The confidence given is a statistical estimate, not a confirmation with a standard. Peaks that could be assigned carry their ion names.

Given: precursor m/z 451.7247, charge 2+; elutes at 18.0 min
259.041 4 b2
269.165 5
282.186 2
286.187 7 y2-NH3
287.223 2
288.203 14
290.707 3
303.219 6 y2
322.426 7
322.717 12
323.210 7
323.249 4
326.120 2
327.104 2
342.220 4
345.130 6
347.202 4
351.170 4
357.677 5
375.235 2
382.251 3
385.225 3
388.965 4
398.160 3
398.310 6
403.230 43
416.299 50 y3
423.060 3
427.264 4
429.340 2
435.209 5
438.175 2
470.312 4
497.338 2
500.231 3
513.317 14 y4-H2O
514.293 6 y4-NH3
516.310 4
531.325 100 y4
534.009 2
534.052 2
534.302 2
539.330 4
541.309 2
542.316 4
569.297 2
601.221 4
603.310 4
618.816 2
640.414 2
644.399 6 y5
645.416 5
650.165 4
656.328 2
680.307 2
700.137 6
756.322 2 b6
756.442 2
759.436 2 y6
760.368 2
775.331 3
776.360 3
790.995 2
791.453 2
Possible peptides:
1) C(+39.99)DIDIRK - 0.90
Modifications: cyclised carbamidomethylation on C1; Theoretical neutral mass: 901.4328 Da; Error: +2.3 ppm; Matched intensity: 45%; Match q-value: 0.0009; Precursor neutral mass: 901.435 Da; Order not fixed by the main ion series: none

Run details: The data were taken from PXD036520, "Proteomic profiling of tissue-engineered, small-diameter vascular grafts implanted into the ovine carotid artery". Derived from Ovis aries. Digestion was done with trypsin. Mass spectrometer used: timsTOF Pro.